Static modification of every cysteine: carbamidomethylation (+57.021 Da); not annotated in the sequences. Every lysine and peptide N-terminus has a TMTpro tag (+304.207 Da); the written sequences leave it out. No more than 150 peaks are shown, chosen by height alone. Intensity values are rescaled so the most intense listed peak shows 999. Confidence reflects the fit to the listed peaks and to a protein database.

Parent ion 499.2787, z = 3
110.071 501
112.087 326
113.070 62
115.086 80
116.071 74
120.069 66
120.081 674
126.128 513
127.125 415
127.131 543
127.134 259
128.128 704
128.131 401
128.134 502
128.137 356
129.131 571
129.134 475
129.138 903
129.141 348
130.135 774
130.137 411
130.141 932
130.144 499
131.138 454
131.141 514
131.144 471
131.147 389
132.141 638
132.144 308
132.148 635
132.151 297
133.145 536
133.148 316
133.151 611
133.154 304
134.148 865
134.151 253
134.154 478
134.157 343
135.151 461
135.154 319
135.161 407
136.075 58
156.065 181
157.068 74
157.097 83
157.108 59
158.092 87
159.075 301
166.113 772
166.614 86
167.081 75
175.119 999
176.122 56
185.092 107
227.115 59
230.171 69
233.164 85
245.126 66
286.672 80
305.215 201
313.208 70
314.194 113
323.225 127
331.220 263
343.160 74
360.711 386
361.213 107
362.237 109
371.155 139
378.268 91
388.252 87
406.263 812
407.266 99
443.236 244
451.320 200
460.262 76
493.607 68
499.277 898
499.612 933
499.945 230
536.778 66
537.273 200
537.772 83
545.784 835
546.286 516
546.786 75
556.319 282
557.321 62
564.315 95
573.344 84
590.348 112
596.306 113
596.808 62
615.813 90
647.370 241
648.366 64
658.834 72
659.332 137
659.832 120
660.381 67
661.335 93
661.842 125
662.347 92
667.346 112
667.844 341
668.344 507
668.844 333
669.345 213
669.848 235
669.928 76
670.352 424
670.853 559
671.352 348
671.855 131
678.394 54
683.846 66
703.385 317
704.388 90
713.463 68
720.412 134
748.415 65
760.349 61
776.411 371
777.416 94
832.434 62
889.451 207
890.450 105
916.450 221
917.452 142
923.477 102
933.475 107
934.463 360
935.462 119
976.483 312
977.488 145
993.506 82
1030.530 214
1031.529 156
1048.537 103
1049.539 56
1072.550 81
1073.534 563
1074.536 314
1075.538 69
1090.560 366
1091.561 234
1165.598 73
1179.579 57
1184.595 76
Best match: TPSGEFLERR
Probability: 0.99
Modifications: only the fixed ones; Calculated monoisotopic mass: 1494.8115 Da; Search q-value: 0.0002; Protein match: FAS-associated factor 1 (FAF1, Q9UNN5); Location: 580-589; Precursor neutral mass: 1494.814 Da; Residues the ladder does not order: none
Ion assignments: 175.12 y1+ | 499.61 precursor+++ 13C | 130.14 reporter ion | 129.14 reporter ion | 499.28 precursor+++ | 134.15 reporter ion | 545.78 y9++ | 406.26 b1+ | 130.14 reporter ion | 166.11 y2++ | 128.13 reporter ion | 120.08 immonium F | 132.14 reporter ion | 132.15 reporter ion | 133.15 reporter ion | 129.13 reporter ion | 1073.53 y9-NH3+ | 127.13 reporter ion | 133.15 reporter ion | 546.29 y9++ 13C | 131.14 reporter ion | 126.13 reporter ion | 128.13 reporter ion | 130.14 reporter ion | 134.15 reporter ion | 129.13 reporter ion | 131.14 reporter ion | 135.15 reporter ion | 131.14 reporter ion | 127.13 reporter ion | 130.14 reporter ion | 135.16 reporter ion | 128.13 reporter ion | 131.15 reporter ion | 360.71 y5++ | 776.41 b5+ | 1090.56 y9+ | 128.14 reporter ion | 129.14 reporter ion | 134.16 reporter ion | 112.09 immonium R-NH3 | 135.15 reporter ion | 703.39 y5-NH3+ | 133.15 reporter ion | 1074.54 y9-NH3+ 13C | 976.48 y8-NH3+ | 132.14 reporter ion | 133.15 reporter ion | 132.15 reporter ion | 556.32 y4-NH3+ | 331.22 y2+ | 127.13 reporter ion | 134.15 reporter ion | 443.24 y3-NH3+ | 647.37 b4+ | 1091.56 y9+ 13C | 499.95 precursor+++ 13C2 | 889.45 y7-NH3+ | 305.22 tag ion | 537.27 y9-NH3++ | 977.49 y8-NH3+ 13C | 371.16 int. PSGE | 720.41 y5+ | 314.19 y2-NH3+ | 590.35 b3+ | 185.09 int. PS | 361.21 y5++ 13C | 890.45 y7-NH3+ 13C | 923.48 b6+ | 407.27 b1+ 13C | 777.42 b5+ 13C | 378.27 a1+ | 704.39 y5-NH3+ 13C | 158.09 y1-NH3+ | 166.61 y2++ 13C | 573.34 y4+ | 157.10 int. PS-CO | 537.77 y9-NH3++ 13C | 993.51 y8+ | 1072.55 y9-H2O+ | 460.26 y3+ | 546.79 y9++ 13C2 | 167.08 int. PS-H2O | 1165.60 b8+ | 313.21 y2-H2O+ | 1075.54 y9-NH3+ 13C2 | 493.61 precursor-NH3+++ | 536.78 y9-H2O++ | 748.42 precursor++ | 832.43 y6-NH3+ | 557.32 y4-NH3+ 13C | 157.11 y1-H2O+ | 176.12 y1+ 13C

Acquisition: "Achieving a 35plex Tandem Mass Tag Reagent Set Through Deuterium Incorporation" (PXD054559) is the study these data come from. Sample: Homo sapiens. Peptides were produced with trypsin as the protease. Tandem mass spectra were obtained by HCD.